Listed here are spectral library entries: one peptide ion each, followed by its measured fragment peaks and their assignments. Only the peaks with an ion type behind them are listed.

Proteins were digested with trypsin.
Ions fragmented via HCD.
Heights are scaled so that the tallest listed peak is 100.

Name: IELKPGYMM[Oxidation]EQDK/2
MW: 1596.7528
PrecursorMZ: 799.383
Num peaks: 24
129.103 100 y1-H2O
130.087 4 y1-NH3
136.076 2 imm. Y
147.113 6 y1
215.140 17 a2
243.135 55 b2
262.141 4 y2
318.147 3 int PGY
356.219 6 b3
519.242 3 y4
557.732 7 y9^2
589.781 2 y10-CH4SO^2
602.281 4 y5-CH4SO
621.780 4 y10^2
666.278 3 y5
733.318 3 y6-CH4SO
767.390 3 p-CH4SO^2
953.406 4 y8-CH4SO
1017.404 4 y8
1050.460 45 y9-CH4SO
1096.451 3 y9-H2O
1114.458 43 y9
1178.556 3 y10-CH4SO
1242.554 3 y10
Posterior probability: 0.95

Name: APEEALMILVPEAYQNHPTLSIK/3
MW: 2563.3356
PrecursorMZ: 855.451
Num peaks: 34
129.103 8 y1-H2O
141.103 24 a2
147.114 18 y1
169.098 23 b2
199.109 16 int PT
217.138 13 int LM-CO
227.104 46 int PE
227.177 20 int IL
245.133 33 int LM
298.141 39 b3
347.231 12 y3
356.147 32 int PEE
358.217 37 int LMI
427.184 47 b4
470.225 11 a5
498.220 21 b5
540.270 19 int PEEAL
583.311 16 a6
611.304 23 b6
636.344 13 y11^2
658.415 43 y6
671.305 16 int PEEALM
740.883 9 y13-NH3^2
742.349 23 b7
749.391 80 y13^2
798.927 14 y14^2
909.519 15 y8
968.512 10 b9
1037.580 12 y9
1200.641 14 y10
1271.673 14 y11
1480.760 11 y13-NH3
1497.776 100 y13
1596.847 10 y14
Posterior probability: 0.99

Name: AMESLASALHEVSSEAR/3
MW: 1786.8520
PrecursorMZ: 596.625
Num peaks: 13
110.072 100 imm. H
175.091 83 a2
175.120 72 y1
203.086 30 b2
246.158 23 y2
457.721 25 y8^2
549.264 22 y5
593.297 18 y11^2
628.816 18 y12^2
648.335 24 y6
777.378 49 y7
914.438 53 y8
1027.522 18 y9
Posterior probability: 0.99

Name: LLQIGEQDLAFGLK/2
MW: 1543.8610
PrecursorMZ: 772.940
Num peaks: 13
120.081 100 imm. F
129.103 75 y1-H2O
130.087 19 y1-NH3
147.113 40 y1
199.181 50 a2
227.176 31 b2
300.157 15 int IGE
317.220 14 y3
355.236 37 b3
464.291 19 y4
535.329 18 y5
1077.561 60 y10
1190.645 30 y11
Posterior probability: 0.99